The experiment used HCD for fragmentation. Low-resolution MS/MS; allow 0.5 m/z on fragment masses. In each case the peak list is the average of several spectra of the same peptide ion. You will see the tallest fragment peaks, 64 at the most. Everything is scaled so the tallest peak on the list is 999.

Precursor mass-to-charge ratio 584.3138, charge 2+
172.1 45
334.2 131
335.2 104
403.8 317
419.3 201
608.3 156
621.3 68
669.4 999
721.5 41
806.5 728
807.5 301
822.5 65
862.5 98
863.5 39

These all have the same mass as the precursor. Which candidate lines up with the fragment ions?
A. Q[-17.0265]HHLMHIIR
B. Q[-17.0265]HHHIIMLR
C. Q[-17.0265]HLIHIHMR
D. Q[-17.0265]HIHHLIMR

D, which is Q[-17.0265]HIHHLIMR. b and y ions matched to peaks: 2 for A, 1 for B, 3 for C and 6 for D.

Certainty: 99%
Labelled peaks: 334.2 a3, 403.8 y6(2+), 419.3 y3, 608.3 a5, 669.4 y5, 721.5 a6, 806.5 y6, 807.5 y6 iso1, 862.5 b7, 863.5 b7 iso1